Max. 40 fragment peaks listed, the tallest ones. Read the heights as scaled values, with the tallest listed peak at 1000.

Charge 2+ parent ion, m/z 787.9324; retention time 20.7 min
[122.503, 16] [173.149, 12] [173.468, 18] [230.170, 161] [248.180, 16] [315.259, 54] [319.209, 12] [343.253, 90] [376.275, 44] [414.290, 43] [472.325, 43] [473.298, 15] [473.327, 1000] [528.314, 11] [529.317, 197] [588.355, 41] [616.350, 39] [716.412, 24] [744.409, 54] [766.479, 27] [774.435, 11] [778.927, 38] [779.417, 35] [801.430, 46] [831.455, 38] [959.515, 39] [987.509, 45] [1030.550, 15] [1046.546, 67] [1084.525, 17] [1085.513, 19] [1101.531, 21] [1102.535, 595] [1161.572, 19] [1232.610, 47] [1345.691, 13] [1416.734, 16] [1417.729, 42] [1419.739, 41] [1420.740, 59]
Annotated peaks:
376.28  y1+
473.33  y2+
588.36  y3+
774.44  y4+
831.46  y5+
959.52  y6+
1046.55  y7+
1161.57  y8+
1232.61  y9+
343.25  b1+
414.29  b2+
529.32  b3+
616.35  b4+
744.41  b5+
801.43  b6+
987.51  b7+
1102.54  b8+
1084.53  b8-H2O+
1085.51  b8-NH3+
315.26  a1+
716.41  a5+
778.93  precursor-H2O++
779.42  precursor-NH3++
230.17  intact tag
Proposed sequence: [+229.1629]-IADSQGWDPK[+229.1629] (confidence 99%)
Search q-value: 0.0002 | Taxon: Chaetomium thermophilum | Order not shown by the fragments: none

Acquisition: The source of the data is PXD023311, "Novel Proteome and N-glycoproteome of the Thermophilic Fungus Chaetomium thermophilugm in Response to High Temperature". Origin (species): Thermochaetoides thermophila. Sample conditions: strain: CGMCC 3.17990; material: mycelium; medium: CCM medium; time: 3 days growth; temperature: 30, 50 and 55 °C mixed in one TMT set; fraction: 15. The digestion used trypsin. For these measurements the instrument was Q Exactive Plus and fragmentation was done by HCD.